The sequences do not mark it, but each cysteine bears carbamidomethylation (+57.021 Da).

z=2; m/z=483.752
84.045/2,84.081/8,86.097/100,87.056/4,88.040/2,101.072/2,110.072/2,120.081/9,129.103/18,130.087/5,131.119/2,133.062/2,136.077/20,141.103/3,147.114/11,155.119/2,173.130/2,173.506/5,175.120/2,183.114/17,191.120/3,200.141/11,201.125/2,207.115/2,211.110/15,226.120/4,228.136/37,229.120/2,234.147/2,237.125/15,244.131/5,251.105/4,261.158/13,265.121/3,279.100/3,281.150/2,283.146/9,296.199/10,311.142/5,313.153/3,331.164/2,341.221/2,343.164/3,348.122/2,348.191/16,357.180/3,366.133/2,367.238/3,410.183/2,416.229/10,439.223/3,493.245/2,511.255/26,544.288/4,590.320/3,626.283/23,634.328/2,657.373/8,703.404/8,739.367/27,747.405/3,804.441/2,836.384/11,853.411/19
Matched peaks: 147.11 -> y1 +K, 261.16 -> y2 +N, 348.19 -> y3 +S, 511.26 -> y4 +Y, 626.28 -> y5 +D, 739.37 -> y6 +L, 853.41 -> y7 +N, 228.14 -> b2 +LN, 341.22 -> b3 +L, 129.10 -> y1-H2O, 130.09 -> y1-NH3, 244.13 -> y2-NH3, 331.16 -> y3-NH3, 493.25 -> y4-H2O, 836.38 -> y7-NH3, 211.11 -> b2-NH3, 439.22 -> b4-NH3, 200.14 -> a2, 201.13 -> internal LD-CO, 229.12 -> internal LD, 251.11 -> internal YS, 279.10 -> internal DY, 343.16 -> internal NLD, 348.12 -> internal DYS-H2O, 366.13 -> internal DYS, 84.08 -> immonium K-NH3, 86.10 -> immonium L/I, 87.06 -> immonium N, 88.04 -> immonium D, 136.08 -> immonium Y
Putative peptide: LNLDYSNK 0.99
Matched intensity: 72%; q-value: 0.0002; Source protein: Nuclear segregation protein BFR1 (BFR1, P38934); Residues: 438-445; Taxon: Saccharomyces cerevisiae; Observed mass: 965.489 Da; Stretches of unproven order: none

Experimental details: The sample originates from Saccharomyces cerevisiae. Conditions of this sample: method: nano C18 LC, Orbitrap Fusion DDA, label-free. Proteolysis was carried out with trypsin. Fragmentation type: HCD.